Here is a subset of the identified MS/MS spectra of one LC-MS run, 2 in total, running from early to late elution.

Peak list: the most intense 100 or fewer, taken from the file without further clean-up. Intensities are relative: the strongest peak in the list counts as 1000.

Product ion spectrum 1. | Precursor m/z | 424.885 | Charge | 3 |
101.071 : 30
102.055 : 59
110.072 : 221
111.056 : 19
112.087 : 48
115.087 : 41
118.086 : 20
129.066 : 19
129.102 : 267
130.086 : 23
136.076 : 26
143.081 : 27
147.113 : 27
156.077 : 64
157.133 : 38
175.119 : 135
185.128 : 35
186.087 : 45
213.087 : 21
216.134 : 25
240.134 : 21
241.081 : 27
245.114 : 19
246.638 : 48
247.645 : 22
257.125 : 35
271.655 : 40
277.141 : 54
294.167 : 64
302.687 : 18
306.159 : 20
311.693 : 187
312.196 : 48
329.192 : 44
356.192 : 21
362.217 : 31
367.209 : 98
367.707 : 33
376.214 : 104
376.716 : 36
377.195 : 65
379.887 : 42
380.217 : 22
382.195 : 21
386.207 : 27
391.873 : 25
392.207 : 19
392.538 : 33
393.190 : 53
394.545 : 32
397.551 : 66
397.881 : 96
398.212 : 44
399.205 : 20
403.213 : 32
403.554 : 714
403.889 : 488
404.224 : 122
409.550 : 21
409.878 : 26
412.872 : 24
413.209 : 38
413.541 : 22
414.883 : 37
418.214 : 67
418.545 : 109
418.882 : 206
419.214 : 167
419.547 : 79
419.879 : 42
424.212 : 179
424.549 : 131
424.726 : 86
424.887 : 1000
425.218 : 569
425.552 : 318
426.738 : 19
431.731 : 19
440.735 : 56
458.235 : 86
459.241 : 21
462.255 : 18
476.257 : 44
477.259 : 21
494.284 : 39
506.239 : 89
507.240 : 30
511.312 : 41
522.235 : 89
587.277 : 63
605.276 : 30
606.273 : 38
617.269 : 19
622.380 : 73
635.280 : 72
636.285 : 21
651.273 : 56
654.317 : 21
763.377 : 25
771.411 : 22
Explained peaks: 424.887 is precursor^3, 403.554 is precursor-CH4SO^3, 425.218 is precursor^3 13C, 403.889 is precursor-CH4SO^3 13C, 425.552 is precursor^3 13C2, 110.072 is Imm-H, 418.882 is precursor-H2O^3, 311.693 is b5^2, 419.214 is precursor-H2O^3 13C, 175.119 is y1, 404.224 is precursor-CH4SO^3 13C2, 376.214 is b6^2, 367.209 is b6-H2O^2, 522.235 is y4, 458.235 is y4-CH4SO, 419.547 is precursor-H2O^3 13C2, 622.380 is b5, 294.167 is b2, 587.277 is y5-CH4SO, 102.055 is Imm-E, 440.735 is b7^2, 651.273 is y5, 277.141 is b2-NH3, 393.190 is y3, 312.196 is b5^2 13C, 112.087 is Imm-R-NH3, 476.257 is b8^2, 329.192 is y3-CH4SO, 419.879 is precursor-H2O^3 13C3, 494.284 is b4, 376.716 is b6^2 13C, 367.707 is b6-H2O^2 13C, 247.645 is b4^2, 459.241 is y4-CH4SO 13C, 431.731 is b7-H2O^2, 302.687 is b5-H2O^2
Match: HRISKEEAM[+15.9949]R
Probability correct: 0.90
Monoisotopic mass: 1271.6405 Da
Species: Homo sapiens
Measured neutral mass: 1271.633 Da

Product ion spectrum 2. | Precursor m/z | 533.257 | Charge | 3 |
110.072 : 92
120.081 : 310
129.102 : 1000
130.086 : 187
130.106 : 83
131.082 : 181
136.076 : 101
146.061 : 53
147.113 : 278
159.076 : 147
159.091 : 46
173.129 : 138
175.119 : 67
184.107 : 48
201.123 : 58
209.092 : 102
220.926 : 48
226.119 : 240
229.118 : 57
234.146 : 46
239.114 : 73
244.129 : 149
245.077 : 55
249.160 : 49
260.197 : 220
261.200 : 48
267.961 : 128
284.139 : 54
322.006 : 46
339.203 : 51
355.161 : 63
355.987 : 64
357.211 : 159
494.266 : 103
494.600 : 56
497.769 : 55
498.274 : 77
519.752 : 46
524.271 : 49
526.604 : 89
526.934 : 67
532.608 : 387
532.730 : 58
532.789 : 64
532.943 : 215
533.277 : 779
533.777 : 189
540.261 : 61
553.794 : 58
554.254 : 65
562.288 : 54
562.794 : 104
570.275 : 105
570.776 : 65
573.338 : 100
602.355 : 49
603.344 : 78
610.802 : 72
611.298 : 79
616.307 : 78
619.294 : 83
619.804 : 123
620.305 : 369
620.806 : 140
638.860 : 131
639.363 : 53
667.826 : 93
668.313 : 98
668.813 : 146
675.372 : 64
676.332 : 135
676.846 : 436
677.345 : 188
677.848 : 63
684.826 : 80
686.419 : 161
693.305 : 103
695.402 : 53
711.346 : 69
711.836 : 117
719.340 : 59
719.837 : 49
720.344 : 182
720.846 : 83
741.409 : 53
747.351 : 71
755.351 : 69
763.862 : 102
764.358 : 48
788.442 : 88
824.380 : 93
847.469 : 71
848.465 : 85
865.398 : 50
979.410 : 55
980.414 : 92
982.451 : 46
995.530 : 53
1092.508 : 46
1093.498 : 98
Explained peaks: 720.344 is y12^2, 131.082 is a2, 159.076 is b2, 711.836 is y12-NH3^2, 763.862 is y13^2, 110.072 is Imm-H, 720.846 is y12^2 13C, 684.826 is y11^2, 616.307 is y5, 711.346 is y12-H2O^2, 755.351 is y13-NH3^2, 540.261 is b10^2, 764.358 is y13^2 13C, 982.451 is b9, 159.091 is Imm-W
Match: ASAGEC[+57.0215]LRHPWLNS
Probability correct: 0.90
Monoisotopic mass: 1596.7467 Da
Species: Homo sapiens
Measured neutral mass: 1596.749 Da

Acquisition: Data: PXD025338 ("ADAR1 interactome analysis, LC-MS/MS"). Organism of origin: Homo sapiens. Sample details: strain: HEK-293T; material: cells. Digest: trypsin. Peptides were fragmented with HCD and the spectra were recorded on Q Exactive.